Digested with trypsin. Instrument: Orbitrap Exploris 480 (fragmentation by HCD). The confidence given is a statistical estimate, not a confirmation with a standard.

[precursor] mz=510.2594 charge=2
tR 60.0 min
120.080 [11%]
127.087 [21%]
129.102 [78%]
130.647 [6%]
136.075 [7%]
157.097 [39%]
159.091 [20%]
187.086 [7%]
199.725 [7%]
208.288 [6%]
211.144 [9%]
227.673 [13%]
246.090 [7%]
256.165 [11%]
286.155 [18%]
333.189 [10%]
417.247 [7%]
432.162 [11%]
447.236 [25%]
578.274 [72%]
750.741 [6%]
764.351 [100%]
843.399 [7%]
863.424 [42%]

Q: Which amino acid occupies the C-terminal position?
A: Lysine (K)

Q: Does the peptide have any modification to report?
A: No, nothing to report.

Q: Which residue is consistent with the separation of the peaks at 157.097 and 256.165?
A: Gap 99.068: valine (V), residue mass 99.068.

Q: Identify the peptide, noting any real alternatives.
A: GVVWMNWK
P(correct): 99%
Close rivals: none close

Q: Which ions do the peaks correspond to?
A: 764.351 = y_5, 129.102 = a_2, 578.274 = y_4, 863.424 = y_6, 157.097 = b_2, 447.236 = y_3, 159.091 = W immonium, 286.155 = internal VW, 256.165 = b_3, 333.189 = y_2, 246.090 = internal MN